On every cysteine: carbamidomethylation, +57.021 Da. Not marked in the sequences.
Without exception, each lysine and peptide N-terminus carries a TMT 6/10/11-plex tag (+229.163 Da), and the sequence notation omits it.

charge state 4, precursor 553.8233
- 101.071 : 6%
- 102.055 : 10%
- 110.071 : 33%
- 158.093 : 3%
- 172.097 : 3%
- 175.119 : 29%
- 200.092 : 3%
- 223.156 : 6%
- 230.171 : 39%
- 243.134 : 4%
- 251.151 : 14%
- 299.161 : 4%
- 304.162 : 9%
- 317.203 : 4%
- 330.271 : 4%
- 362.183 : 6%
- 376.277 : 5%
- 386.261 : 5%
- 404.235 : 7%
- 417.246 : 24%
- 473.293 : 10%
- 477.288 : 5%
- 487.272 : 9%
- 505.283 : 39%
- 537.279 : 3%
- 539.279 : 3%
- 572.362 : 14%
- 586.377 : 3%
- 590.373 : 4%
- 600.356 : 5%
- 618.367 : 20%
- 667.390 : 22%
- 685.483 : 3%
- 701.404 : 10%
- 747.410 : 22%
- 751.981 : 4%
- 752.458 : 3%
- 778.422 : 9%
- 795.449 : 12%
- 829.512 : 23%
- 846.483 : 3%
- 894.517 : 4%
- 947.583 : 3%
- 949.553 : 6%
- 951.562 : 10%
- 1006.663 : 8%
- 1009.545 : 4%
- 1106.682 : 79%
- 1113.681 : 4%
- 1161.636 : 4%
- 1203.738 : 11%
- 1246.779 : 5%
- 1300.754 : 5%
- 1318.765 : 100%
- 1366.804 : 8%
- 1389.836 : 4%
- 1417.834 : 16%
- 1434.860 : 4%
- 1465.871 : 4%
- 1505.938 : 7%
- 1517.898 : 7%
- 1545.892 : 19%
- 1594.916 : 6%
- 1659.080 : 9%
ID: SSTLEVKDVQLHLER
Assignment confidence: 99%
Chemical formula: C91[13C]8H168N24[15N]2O30
Error: +0.5 ppm
Bond coverage: 13 of 14
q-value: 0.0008
Protein match: Transcription initiation factor TFIID subunit 12 (TAF12, Q16514)
Precursor neutral mass: 2211.264 Da
Matched peaks: {"175.119": "y1", "304.162": "y2", "417.246": "y3", "667.390": "y5", "795.449": "y6", "894.517": "y7", "1009.545": "y8", "1366.804": "y9", "1465.871": "y10", "1594.916": "y11", "317.203": "b1", "404.235": "b2", "505.283": "b3", "618.367": "b4", "747.410": "b5", "846.483": "b6", "1203.738": "b7", "1318.765": "b8", "1417.834": "b9", "1545.892": "b10", "158.093": "y1-NH3", "537.279": "y4-NH3", "778.422": "y6-NH3", "487.272": "b3-H2O", "600.356": "b4-H2O", "1300.754": "b8-H2O", "477.288": "a3", "590.373": "a4", "1389.836": "a9", "1517.898": "a10", "223.156": "internal LH-CO", "243.134": "internal LE", "251.151": "internal LH", "473.293": "internal KD", "572.362": "internal VKD", "586.377": "internal EVK", "701.404": "internal EVKD", "101.071": "Q immonium", "102.055": "E immonium", "110.071": "H immonium", "230.171": "tag ion"}

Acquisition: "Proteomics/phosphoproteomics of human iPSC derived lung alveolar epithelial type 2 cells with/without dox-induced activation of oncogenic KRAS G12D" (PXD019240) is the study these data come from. The material is from Homo sapiens. Experimental condition: strain: iPSC line with NKX2-1 GFP and SFTPC tdTomato reporters; material: iPSC-derived alveolar epithelial type 2 cells; genotype: doxycycline-inducible KRAS G12D in AAVS1; extract: whole proteome; tmt mix: doxycycline vs vehicle. For digestion, trypsin was used. Instrument = Q Exactive HF-X. Fragment peaks have been charge-reduced to 1+ wherever their charge could be determined.